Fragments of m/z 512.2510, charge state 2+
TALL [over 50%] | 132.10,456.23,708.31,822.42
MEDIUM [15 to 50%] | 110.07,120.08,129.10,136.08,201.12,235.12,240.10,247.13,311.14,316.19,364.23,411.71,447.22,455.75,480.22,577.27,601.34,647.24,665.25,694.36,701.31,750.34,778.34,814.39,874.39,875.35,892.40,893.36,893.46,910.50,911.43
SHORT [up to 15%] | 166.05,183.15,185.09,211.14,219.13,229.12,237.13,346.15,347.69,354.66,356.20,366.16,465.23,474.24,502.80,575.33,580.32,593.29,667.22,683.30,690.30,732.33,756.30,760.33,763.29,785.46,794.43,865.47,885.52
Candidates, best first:
1. MPHVQDPSL (very high)
Theoretical neutral mass: 1022.4855 Da | Bond coverage: 6 of 8 | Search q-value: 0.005 | Source protein: Receptor-type tyrosine-protein phosphatase F (PTPRF, P10586) | Residues: 1120-1128 | Organism: Homo sapiens | Observed mass: 1022.487 Da
What each peak is: 132.10 [y1], 708.31 [b6], 480.22 [internal-HVQD], 892.40 [b8], 316.19 [y3], 874.39 [b8-H2O], 201.12 [y2-H2O], 110.07 [immonium H], 577.27 [internal-PHVQD], 219.13 [y2], 354.66 [b6++], 593.29 [b5], 690.30 [b6-H2O], 465.23 [b4], 346.15 [b6-NH3++], 366.16 [b3]

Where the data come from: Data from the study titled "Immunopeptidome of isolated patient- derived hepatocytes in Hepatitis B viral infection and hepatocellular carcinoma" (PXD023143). The sample originates from Homo sapiens. Keep in mind that nobody digested this sample with a protease before measuring it. Peptides were fragmented with HCD and the spectra were recorded on Orbitrap Fusion Lumos.